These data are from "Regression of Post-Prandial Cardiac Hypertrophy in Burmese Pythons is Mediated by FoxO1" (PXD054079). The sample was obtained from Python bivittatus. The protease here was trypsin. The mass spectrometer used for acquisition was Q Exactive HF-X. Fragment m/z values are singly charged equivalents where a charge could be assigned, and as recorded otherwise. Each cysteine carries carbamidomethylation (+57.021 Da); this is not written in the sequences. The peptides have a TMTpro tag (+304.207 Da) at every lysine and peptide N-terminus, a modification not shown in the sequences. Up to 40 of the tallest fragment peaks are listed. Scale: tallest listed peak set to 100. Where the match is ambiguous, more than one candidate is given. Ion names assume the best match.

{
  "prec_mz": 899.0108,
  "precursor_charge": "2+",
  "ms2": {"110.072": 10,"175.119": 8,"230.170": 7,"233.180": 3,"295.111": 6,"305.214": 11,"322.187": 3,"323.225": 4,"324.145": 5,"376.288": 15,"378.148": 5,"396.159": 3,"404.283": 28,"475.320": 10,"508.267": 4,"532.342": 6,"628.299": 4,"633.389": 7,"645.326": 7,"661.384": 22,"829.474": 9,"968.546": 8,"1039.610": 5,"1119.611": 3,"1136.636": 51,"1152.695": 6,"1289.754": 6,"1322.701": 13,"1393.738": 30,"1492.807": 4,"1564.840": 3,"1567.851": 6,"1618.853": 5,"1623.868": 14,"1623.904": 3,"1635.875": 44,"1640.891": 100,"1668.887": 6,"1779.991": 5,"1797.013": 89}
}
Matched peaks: 175.12 y1 +R, 322.19 y2 +F, 508.27 y3 +W, 645.33 y4 +H, 968.55 y7 +PII, 1136.64 y9 +PA, 1322.70 y11 +GE, 1393.74 y12 +A, 404.28 b1 +V, 475.32 b2 +A, 532.34 b3 +G, 661.38 b4 +E, 829.47 b6 +PA, 1039.61 b8 +PI, 1152.70 b9 +I, 1289.75 b10 +H, 628.30 y4-17, 1119.61 y9-17, 376.29 a1, 633.39 a4, 1797.01 p, 324.15 internal-HW, 110.07 H immonium, 305.21 intact tag
Shortlist:
1. VAGEPAPIIHWFR - confident, 99%
Elemental formula: C80[13C]7H130N20[15N]2O19
Monoisotopic mass: 1796.0058 Da
Share of listed intensity explained: 62%
Source protein: Titin (TTN, A0A9F5I8Y1)
Protein positions: 3745-3757